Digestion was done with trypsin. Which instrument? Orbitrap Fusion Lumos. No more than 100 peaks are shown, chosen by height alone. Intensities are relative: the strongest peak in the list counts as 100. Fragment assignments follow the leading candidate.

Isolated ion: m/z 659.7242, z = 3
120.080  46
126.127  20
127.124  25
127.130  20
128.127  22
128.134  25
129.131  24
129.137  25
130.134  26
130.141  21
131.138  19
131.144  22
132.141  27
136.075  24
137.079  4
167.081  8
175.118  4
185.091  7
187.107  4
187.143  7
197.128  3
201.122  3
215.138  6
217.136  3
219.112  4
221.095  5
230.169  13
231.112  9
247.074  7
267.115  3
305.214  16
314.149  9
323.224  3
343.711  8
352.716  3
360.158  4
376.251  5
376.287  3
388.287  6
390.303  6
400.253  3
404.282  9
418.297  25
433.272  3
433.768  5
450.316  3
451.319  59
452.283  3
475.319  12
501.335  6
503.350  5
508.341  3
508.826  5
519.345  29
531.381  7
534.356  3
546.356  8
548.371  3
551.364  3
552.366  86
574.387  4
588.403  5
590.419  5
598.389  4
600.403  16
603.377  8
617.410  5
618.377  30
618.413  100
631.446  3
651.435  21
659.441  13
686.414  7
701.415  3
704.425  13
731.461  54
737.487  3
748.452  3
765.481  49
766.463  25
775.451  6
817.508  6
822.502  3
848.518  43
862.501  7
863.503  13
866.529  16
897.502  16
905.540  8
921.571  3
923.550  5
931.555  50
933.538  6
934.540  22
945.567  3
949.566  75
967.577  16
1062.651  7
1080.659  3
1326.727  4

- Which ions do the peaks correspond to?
  451.319 y1 +K[TMTpro]
552.366 y2 +T
651.435 y3 +V
766.463 y4 +D
897.502 y5 +M
418.297 b1 +[TMTpro]-L
519.345 b2 +T
618.413 b3 +V
765.481 b4 +F
866.529 b5 +T
967.577 b6 +T
1080.659 b7 +L
1326.727 b9 +MD
534.356 y2-H2O
748.452 y4-H2O
501.335 b2-H2O
600.403 b3-H2O
848.518 b5-H2O
949.566 b6-H2O
1062.651 b7-H2O
390.303 a1
590.419 a3
737.487 a4
187.143 int(TL-CO)
197.128 int(TL-H2O)
201.122 int(TV)
215.138 int(TL)
247.074 int(MD)
360.158 int(LMD)
120.080 Imm-F
305.214 whole tag
126.127 reporter ion
127.124 reporter ion
127.130 reporter ion
128.127 reporter ion
128.134 reporter ion
129.131 reporter ion
129.137 reporter ion
130.134 reporter ion
130.141 reporter ion
131.138 reporter ion
131.144 reporter ion
132.141 reporter ion

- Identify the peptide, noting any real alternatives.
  {"[TMTpro]-LTVFTTLMDVTK[TMTpro]": "99%"}

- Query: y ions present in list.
  y1, y2, y3, y4 and y5.

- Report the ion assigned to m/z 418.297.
  The peak at m/z 418.297 is assigned to b1, which represents the first residue (L), charge 1+.

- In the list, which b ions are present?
  b1, b2, b3, b4, b5, b6, b7 and b9.

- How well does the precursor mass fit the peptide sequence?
  Since the calculated m/z is 659.7244, the error works out to -0.3 ppm.